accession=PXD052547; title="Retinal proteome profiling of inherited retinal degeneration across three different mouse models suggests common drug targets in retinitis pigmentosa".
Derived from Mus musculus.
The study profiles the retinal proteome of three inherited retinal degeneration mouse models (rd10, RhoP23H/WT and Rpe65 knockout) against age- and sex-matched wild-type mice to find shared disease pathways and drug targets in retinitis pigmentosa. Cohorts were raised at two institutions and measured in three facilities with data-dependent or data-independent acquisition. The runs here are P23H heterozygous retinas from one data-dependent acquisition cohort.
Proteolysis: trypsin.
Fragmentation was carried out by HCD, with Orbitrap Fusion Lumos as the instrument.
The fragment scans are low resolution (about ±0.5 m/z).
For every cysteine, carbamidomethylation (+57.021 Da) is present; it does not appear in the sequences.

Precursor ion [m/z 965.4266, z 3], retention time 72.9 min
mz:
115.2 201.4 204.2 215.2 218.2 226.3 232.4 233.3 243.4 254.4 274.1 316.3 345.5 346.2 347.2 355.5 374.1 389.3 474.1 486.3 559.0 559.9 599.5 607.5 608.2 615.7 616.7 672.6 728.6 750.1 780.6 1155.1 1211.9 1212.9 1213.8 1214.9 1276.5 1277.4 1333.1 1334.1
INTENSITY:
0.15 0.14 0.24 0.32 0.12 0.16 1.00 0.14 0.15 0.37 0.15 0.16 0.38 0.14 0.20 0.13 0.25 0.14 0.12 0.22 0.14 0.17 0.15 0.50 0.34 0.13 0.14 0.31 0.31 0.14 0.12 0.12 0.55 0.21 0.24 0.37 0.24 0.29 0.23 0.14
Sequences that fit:
1. ACIEN(deam)GTSCIDICGEPQFLELMHAK (prob. 75%)
2. ACIENGTSCIDICGEPQFLELMHAK with an M+1 precursor (prob. 5%)
3. ACIENGTSCIDICGEPQ(deam)FLELMHAK (prob. 5%)
From protein: Saccharopine dehydrogenase-like oxidoreductase (Sccpdh, Q8R127)
Position in protein: 112-136
Protein's organism: Mus musculus
Precursor neutral mass: 2893.258 Da
What each peak is, assuming the first:
y2-NH3 201.4
a2 204.2
y2 218.2
b2 232.4
b3 345.5
y3 355.5
y4 486.3
y5 599.5
y10++ 607.5
y6 728.6
y13++ 780.6
y10 1213.8